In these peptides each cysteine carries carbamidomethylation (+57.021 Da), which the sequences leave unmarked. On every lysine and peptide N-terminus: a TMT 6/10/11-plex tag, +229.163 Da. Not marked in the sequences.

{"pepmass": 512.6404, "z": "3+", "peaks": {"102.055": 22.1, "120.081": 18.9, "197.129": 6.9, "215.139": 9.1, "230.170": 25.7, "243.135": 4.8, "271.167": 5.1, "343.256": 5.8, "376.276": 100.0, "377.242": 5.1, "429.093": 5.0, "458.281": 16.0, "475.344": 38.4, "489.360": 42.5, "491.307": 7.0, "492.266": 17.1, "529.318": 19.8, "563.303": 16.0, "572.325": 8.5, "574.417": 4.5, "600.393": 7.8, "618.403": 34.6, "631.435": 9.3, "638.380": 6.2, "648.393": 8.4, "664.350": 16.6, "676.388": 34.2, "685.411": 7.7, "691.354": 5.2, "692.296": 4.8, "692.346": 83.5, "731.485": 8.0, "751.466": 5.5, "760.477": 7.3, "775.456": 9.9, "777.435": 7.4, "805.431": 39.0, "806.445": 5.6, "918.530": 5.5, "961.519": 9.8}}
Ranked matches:
  FDAELLEIK (prob. 0.99)
Backbone bonds with an ion: 8 of 8; Protein's organism: Rattus norvegicus
Peak annotations:
102.06	Imm-E
120.08	Imm-F
215.14	internal-EL-CO
230.17	intact tag
243.14	internal-EL
376.28	y1
377.24	b1
489.36	y2
492.27	b2
563.30	b3
600.39	y3-H2O
618.40	y3
664.35	a4
692.35	b4
731.49	y4
777.44	a5
805.43	b5

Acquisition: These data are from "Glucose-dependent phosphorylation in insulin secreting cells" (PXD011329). The material is from Rattus norvegicus. Protease used: trypsin. Source instrument: LTQ Orbitrap Elite.